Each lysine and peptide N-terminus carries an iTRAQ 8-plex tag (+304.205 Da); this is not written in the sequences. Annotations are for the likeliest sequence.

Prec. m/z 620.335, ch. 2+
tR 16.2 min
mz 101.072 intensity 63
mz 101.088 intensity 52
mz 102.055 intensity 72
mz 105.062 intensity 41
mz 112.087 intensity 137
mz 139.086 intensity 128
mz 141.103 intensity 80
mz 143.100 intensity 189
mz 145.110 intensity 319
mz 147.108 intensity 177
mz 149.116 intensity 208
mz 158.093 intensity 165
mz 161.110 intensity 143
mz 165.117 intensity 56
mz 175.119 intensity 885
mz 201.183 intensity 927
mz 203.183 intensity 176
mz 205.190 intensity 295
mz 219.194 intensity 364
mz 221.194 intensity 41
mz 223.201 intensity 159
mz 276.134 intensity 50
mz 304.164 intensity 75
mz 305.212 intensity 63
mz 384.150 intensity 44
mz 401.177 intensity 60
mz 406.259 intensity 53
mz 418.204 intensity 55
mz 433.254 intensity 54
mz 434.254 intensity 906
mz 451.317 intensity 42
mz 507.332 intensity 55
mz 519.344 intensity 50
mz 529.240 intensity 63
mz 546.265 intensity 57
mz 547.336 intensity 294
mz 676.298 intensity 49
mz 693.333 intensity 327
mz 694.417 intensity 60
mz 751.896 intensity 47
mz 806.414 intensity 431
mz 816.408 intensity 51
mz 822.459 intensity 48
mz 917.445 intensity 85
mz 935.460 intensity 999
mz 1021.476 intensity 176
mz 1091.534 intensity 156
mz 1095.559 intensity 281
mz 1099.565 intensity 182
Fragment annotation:
| m/z | ion |
|---|---|
| 175.12 | y1 |
| 304.16 | y2 |
| 418.20 | y3 |
| 546.27 | y4 |
| 693.33 | y5 |
| 806.41 | y6 |
| 434.25 | b1 |
| 547.34 | b2 |
| 694.42 | b3 |
| 822.46 | b4 |
| 158.09 | y1-NH3 |
| 401.18 | y3-NH3 |
| 529.24 | y4-NH3 |
| 676.30 | y5-NH3 |
| 406.26 | a1 |
| 519.34 | a2 |
| 101.07 | immonium Q |
| 102.06 | immonium E |
| 112.09 | immonium R-NH3 |
| 305.21 | tag ion |
Interpretation: EIFQNER (secure, 99%)
Modifications: only the fixed ones; Molecular formula: C47[13C]7H86N15[15N]O17; Monoisotopic mass: 1238.6562 Da; Bonds covered: 6 of 6; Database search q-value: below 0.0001; Measured neutral mass: 1238.655 Da; Residues the ladder does not order: none

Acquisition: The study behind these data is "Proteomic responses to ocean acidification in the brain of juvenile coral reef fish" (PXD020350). The sample material stems from Acanthochromis polyacanthus. The study examines how elevated CO2 (short-term, long-term developmental and inter-generational exposure) affects the brain proteome of 5-week-old juvenile spiny damselfish whose parents were either behaviourally sensitive or tolerant to elevated CO2. Pools of three brains per treatment and parental phenotype were labelled with iTRAQ 8-plex, giving two experiments (two family lines) each mixing four CO2 treatments for two parental phenotypes. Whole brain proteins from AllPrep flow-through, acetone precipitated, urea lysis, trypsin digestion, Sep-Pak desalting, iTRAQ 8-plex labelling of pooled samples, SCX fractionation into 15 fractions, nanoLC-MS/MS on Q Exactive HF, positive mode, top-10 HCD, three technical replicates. Protease: trypsin. Instrument | Q Exactive HF.